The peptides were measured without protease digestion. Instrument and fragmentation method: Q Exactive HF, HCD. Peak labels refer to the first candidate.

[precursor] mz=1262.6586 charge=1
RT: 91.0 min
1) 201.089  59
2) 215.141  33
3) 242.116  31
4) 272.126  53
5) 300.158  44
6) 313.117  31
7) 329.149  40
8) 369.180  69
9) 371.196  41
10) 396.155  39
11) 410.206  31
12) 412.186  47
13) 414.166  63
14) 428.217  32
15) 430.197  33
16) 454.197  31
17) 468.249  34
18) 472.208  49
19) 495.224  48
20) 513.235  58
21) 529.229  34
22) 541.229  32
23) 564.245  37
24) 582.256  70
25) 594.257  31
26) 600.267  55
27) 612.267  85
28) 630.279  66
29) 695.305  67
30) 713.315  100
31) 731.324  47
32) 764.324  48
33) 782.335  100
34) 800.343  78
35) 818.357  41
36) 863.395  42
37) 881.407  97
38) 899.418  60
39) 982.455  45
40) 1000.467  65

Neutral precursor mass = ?
1261.651 Da, found by subtracting 1.00728 from the m/z and multiplying the difference by 1.

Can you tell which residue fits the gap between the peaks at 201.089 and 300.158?
The step is 99.069; valine (V) has residue mass 99.068 and matches it.

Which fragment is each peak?
201.089,b2 +AE
300.158,b3 +V
472.208,b5 +GD
529.229,b6 +G
630.279,b7 +T
731.324,b8 +T
818.357,b9 +S
612.267,b7-H2O
713.315,b8-H2O
800.343,b9-H2O
899.418,b10-H2O
1000.467,b11-H2O
272.126,int VGD
329.149,int VGDG

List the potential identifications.
AEVGDGTTSVTLL, 99%

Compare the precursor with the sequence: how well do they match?
Calculated m/z 1262.6474 implies an error of +8.8 ppm.

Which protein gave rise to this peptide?
T-complex protein 1 subunit eta (CCT7, Q99832), residues 88 to 100.